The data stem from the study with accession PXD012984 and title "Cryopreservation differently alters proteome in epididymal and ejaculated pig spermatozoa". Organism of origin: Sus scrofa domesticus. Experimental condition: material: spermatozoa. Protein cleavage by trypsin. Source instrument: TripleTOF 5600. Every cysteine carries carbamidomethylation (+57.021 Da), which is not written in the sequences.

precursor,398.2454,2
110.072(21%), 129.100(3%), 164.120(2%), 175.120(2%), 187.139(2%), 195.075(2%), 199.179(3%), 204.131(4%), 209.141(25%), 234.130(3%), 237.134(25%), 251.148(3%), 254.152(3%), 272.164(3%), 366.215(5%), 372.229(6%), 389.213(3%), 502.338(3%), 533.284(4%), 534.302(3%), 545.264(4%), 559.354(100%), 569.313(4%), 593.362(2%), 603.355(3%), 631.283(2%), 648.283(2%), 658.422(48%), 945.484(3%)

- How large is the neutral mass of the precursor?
  Subtract 1.00728 from the m/z and multiply the result by 2: 794.476 Da.

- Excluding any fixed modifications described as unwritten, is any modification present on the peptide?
  No, none.

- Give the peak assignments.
  175.120 (y1 +R) | 502.338 (y4 +LTI) | 559.354 (y5 +G) | 658.422 (y6 +V) | 237.134 (b2 +HV) | 603.355 (b6-H2O) | 209.141 (a2) | 110.072 (imm H)

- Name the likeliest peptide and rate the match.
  {"HVGLTIR": "fairly high"}

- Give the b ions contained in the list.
  b2.

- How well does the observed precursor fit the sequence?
  Calculation gives m/z 398.2454, hence an error of 0.0 ppm.